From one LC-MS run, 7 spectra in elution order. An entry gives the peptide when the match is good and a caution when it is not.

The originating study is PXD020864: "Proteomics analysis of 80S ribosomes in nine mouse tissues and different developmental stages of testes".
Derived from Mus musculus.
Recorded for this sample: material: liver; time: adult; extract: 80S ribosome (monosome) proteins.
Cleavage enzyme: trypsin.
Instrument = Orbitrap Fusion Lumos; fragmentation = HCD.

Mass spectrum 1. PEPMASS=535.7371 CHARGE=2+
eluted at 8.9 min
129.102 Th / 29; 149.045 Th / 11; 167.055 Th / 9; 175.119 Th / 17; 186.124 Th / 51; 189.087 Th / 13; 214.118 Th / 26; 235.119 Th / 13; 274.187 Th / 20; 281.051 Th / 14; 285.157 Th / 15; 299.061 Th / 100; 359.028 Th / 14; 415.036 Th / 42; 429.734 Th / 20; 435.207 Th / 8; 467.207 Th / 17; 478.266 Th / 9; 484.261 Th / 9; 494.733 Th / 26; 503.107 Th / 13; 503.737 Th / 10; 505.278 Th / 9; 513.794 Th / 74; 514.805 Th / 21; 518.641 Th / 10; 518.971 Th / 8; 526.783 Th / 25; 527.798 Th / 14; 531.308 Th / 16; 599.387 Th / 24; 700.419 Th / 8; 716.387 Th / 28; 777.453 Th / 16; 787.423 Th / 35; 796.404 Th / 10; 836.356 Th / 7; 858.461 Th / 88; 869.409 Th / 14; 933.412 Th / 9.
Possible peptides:
  HPEM(+15.99)ADQAR (fairly high, 90%)
Intensity explained: 10%; Cleavages seen: 3 of 8
Interpreted peaks: y1 at 175.12; y7 at 836.36; y8 at 933.41; y8^2+ at 467.21; b2 at 235.12; y8-64 at 869.41; y8-64^2+ at 435.21; p-64^2+ at 503.74

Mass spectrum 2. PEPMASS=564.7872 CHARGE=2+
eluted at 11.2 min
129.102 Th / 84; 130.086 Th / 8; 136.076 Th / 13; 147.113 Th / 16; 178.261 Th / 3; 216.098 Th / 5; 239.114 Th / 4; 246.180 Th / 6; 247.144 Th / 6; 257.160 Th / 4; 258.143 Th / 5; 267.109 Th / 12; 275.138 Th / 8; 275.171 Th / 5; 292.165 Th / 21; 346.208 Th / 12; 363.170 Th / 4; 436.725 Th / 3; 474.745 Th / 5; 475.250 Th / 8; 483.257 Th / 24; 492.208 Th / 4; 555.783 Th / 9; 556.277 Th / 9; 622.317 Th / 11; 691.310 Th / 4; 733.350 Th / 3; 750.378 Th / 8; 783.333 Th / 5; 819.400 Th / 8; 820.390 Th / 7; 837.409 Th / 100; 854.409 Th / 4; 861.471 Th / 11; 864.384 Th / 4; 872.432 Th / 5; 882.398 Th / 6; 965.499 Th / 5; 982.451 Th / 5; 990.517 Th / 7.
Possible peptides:
  YKSQFEAQK (high, 99%)
Intensity explained: 82%; Cleavages seen: 8 of 8; Taxon: Mus musculus
Interpreted peaks: y1 at 147.11; y2 at 275.17; y3 at 346.21; y4 at 475.25; y5 at 622.32; y6 at 750.38; y7 at 837.41; y8 at 965.50; y8^2+ at 483.26; b2 at 292.17; b7 at 854.41; y1-18 at 129.10; y1-17 at 130.09; y2-18 at 257.16; y2-17 at 258.14; y6-17 at 733.35; y7-18 at 819.40; y7-17 at 820.39; y8-17^2+ at 474.75; b2-17 at 275.14; p-18^2+ at 555.78; p-17^2+ at 556.28; int(SQ) at 216.10; int(SQFE) at 492.21; imm(Y) at 136.08

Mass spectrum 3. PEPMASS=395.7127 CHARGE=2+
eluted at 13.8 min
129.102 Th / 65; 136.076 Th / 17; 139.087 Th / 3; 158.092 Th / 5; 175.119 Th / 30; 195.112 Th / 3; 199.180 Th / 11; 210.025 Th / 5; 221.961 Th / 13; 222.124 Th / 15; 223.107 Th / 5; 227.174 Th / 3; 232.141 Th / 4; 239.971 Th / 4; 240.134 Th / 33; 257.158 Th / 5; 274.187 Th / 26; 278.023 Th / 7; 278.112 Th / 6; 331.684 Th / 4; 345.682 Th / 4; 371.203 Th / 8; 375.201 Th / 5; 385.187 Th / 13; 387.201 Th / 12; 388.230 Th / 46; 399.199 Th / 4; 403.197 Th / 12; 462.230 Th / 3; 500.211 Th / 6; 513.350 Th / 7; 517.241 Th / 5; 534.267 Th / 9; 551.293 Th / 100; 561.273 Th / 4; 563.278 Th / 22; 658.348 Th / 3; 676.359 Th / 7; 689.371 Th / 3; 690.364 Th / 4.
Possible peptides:
  KAGDFPR (very low, 35%)
Interpreted peaks: y1 at 175.12; y4 at 534.27; b3 at 257.16; y1-17 at 158.09; y4-17 at 517.24; b3-17 at 240.13; p-17^2+ at 387.20

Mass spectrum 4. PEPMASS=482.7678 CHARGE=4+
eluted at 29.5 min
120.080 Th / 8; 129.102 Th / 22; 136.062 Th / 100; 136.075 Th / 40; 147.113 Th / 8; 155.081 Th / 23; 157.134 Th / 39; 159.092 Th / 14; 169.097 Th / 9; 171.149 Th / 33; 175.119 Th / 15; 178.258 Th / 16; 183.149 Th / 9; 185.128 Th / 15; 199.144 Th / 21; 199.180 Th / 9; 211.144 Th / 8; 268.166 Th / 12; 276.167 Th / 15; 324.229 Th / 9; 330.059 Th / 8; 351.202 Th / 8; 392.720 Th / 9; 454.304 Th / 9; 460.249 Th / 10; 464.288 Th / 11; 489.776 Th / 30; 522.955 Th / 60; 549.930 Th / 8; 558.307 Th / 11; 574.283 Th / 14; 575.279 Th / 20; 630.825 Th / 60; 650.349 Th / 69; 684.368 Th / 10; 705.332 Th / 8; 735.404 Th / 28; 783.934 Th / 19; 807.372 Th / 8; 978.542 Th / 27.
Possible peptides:
  VVYPGLPSHPQHELAKR (fairly high, 90%)
Intensity explained: 54%; Cleavages seen: 7 of 16; Taxon: Mus musculus
Interpreted peaks: y1 at 175.12; y8 at 978.54; y8^2+ at 489.78; y9^2+ at 558.31; y11^2+ at 650.35; y13^2+ at 735.40; y14^2+ at 783.93; y14^3+ at 522.96; b2 at 199.14; a2 at 171.15; int(PG) at 155.08; int(LA-28) at 157.13; int(LP-28) at 183.15; int(LA) at 185.13; int(LP) at 211.14; int(PGL) at 268.17; imm(Y) at 136.08

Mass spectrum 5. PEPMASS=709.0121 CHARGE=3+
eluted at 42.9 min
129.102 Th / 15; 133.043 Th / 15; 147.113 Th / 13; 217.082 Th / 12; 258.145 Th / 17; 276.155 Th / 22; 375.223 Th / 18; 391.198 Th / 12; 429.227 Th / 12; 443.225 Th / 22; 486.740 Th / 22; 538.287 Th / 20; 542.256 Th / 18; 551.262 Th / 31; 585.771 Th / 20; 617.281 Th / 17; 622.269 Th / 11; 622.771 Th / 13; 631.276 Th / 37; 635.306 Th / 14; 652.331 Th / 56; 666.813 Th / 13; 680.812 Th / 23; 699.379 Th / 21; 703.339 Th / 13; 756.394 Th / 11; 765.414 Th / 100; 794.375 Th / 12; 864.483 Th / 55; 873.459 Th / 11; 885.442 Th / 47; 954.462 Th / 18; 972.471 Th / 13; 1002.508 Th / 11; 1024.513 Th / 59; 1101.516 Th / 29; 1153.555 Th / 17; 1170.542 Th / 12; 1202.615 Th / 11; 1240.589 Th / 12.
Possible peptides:
  KLRGEDGESEC(+57.02)VINYVEK (high, 99%)
Intensity explained: 88%; Cleavages seen: 12 of 17; Taxon: Mus musculus
Interpreted peaks: y1 at 147.11; y2 at 276.16; y3 at 375.22; y4 at 538.29; y5 at 652.33; y6 at 765.41; y7 at 864.48; y8 at 1024.51; y9 at 1153.56; y10 at 1240.59; b6 at 699.38; b7 at 756.39; b8 at 885.44; b8^2+ at 443.23; b9 at 972.47; b9^2+ at 486.74; b10 at 1101.52; b10^2+ at 551.26; b11^2+ at 631.28; b12^2+ at 680.81; b14^2+ at 794.38; y1-18 at 129.10; y2-18 at 258.15; y5-17 at 635.31; b9-18 at 954.46; b10-18^2+ at 542.26; b11-18^2+ at 622.27; p-17^3+ at 703.34; int(ES) at 217.08; int(INY) at 391.20; imm(C(cam)) at 133.04; b11-18^2+ isotope at 622.77

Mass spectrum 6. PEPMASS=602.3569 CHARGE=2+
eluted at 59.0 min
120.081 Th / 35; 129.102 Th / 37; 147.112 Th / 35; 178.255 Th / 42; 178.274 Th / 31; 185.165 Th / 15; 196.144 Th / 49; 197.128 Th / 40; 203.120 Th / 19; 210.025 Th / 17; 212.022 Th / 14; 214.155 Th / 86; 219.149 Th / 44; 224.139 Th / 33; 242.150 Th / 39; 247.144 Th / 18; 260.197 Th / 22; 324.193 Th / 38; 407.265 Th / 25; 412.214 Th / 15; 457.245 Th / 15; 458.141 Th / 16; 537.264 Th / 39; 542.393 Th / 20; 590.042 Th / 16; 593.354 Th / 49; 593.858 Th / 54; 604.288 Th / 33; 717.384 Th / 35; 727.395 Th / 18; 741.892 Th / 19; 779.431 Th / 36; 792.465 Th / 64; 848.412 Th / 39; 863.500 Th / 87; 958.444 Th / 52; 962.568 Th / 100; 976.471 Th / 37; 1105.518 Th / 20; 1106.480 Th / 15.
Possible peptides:
  QIVAGTNLFIK (high, 99%)
Intensity explained: 50%; Cleavages seen: 6 of 10; Taxon: Mus musculus
Interpreted peaks: y1 at 147.11; y2 at 260.20; y3 at 407.27; y7 at 792.47; y8 at 863.50; y9 at 962.57; b2 at 242.15; y1-18 at 129.10; b2-18 at 224.14; b3-17 at 324.19; a2 at 214.16; p-18^2+ at 593.35; imm(F) at 120.08; p-18^2+ isotope at 593.86

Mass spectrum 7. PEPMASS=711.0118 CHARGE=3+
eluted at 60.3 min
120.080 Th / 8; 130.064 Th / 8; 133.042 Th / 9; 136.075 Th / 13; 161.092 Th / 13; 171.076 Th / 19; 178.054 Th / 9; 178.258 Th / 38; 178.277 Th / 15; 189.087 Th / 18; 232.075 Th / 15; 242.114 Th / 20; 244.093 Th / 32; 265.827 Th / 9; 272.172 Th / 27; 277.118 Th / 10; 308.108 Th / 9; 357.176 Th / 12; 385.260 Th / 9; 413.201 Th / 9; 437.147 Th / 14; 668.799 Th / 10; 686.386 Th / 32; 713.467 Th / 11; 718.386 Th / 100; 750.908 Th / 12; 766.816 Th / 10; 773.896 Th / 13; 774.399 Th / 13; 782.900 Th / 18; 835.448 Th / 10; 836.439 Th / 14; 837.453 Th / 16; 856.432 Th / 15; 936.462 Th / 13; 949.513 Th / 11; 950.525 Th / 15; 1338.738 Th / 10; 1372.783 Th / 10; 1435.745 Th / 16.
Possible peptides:
  TSAC(+57.02)FEPSLDYM(+15.99)VTKIPR (fairly high, 90%)
Intensity explained: 66%; Cleavages seen: 8 of 17; Taxon: Mus musculus
Interpreted peaks: y2 at 272.17; y3 at 385.26; y6 at 713.47; y12 at 1435.75; y12^2+ at 718.39; y13^2+ at 782.90; y14^2+ at 856.43; y15^2+ at 936.46; b2 at 189.09; y12-64^2+ at 686.39; y13-64^2+ at 750.91; y13-18^2+ at 773.90; y13-17^2+ at 774.40; b2-18 at 171.08; b3-18 at 242.11; a2 at 161.09; int(AC(+57.02)) at 232.08; int(FE) at 277.12; int(C(+57.02)F) at 308.11; int(PSLD) at 413.20; int(C(+57.02)FE) at 437.15; imm(F) at 120.08; imm(C(cam)) at 133.04; imm(Y) at 136.08